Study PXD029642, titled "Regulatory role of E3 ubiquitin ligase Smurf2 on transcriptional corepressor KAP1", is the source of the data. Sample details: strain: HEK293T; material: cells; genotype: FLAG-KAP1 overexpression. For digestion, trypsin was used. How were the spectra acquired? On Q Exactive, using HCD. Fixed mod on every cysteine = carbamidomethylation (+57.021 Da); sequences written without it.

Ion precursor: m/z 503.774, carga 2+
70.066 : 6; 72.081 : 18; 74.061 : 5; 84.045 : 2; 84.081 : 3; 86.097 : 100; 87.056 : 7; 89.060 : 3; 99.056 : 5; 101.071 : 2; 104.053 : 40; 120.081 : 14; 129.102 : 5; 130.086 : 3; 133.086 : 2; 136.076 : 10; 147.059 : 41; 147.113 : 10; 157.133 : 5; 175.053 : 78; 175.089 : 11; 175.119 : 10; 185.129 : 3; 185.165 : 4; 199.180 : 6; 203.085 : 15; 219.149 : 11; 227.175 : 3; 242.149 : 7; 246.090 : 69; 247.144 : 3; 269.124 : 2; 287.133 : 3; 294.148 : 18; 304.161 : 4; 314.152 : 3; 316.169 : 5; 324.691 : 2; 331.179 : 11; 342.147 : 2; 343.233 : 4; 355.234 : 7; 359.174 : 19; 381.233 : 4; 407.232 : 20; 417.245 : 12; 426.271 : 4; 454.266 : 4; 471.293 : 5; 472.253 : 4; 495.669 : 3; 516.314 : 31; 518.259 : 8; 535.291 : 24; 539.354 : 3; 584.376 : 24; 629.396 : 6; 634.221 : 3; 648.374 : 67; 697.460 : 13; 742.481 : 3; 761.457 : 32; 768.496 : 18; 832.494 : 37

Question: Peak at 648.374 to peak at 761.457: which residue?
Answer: Gap 113.083: leucine or isoleucine (L/I), residue mass 113.084.

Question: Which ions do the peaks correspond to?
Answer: Q-NH3 immonium 84.045; K-NH3 immonium 84.081; L/I immonium 86.097; Q immonium 101.071; M immonium 104.053; y(1)-H2O 129.102; y(1)-NH3 130.086; a(1) 147.059; y(1) 147.113; AI-CO internal 157.133; b(1) 175.053; AI internal 185.129; IL-CO internal 199.180; IL internal 227.175; LQ internal 242.149; b(2) 246.090; y(2) 294.148; y(5)^2 324.691; a(3) 331.179; y(3)-CH4SO 343.233; ILQ internal 355.234; b(3) 359.174; y(6)^2 381.233; y(3) 407.232; AILQ internal 426.271; y(4)-CH4SO 471.293; b(4) 472.253; y(4)-NH3 518.259; y(4) 535.291; y(5)-CH4SO 584.376; y(5) 648.374; y(6)-CH4SO 697.460; y(6) 761.457; y(7)-CH4SO 768.496; y(7) 832.494

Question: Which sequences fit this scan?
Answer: [+43.0058]-MAILQIM[+15.9949]K, 0.90

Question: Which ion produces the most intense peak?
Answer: The signal at m/z 86.097 is annotated L/I immonium: the immonium ion of leucine or isoleucine.

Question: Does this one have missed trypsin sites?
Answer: None.

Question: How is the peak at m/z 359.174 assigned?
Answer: The peak at m/z 359.174 belongs to b(3), i.e. the first 3 residues (MAI), charge 1+.

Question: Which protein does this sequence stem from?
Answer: Transcription intermediary factor 1-beta (TRIM28, Q13263), residues 297 to 304.